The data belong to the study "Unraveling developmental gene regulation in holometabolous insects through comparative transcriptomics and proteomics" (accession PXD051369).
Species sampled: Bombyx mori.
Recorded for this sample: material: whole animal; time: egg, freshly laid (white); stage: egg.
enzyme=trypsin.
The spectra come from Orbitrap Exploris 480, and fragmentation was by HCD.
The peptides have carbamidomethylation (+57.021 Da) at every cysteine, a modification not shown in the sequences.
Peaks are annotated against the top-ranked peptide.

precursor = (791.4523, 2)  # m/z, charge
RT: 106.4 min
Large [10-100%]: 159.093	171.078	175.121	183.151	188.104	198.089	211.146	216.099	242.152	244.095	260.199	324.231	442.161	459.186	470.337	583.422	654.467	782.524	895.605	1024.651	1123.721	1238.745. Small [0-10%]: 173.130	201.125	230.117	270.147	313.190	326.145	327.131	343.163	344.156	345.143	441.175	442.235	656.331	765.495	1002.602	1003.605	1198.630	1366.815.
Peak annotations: 183.151 [internal LP-CO], 188.104 [a2], 198.089 [b2-H2O], 211.146 [internal LP], 216.099 [b2], 230.117 [internal TQ], 242.152 [internal LQ], 244.095 [internal QD], 260.199 [y2], 313.190 [internal LQA], 324.231 [internal LPL], 326.145 [b3-H2O], 327.131 [b3-NH3], 343.163 [internal QDV], 344.156 [b3], 345.143 [internal TQD], 441.175 [b4-H2O], 442.161 [b4-NH3], 442.235 [internal ELQA], 459.186 [b4], 470.337 [y4], 583.422 [y5], 654.467 [y6], 765.495 [y7-NH3], 782.524 [y7], 895.605 [y8], 1024.651 [y9], 1123.721 [y10], 1238.745 [y11], 1366.815 [y12]
Likeliest peptide: NTQDVELQALPLLK
Match confidence: 99%
Runners-up: none
Modifications: none | Theoretical neutral mass: 1580.8774 Da | Precursor mass error: +8.0 ppm | Explained intensity: 86% | Backbone bonds with an ion: 10 of 13 | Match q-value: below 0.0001 | Protein match: Serine/threonine protein phosphatase 2A regulatory subunit (101735318, A0A8R2AG70) | Location: 33-46 | Organism: Bombyx mori | Order not shown by the fragments: N1-T2, P11-L12, L13-K14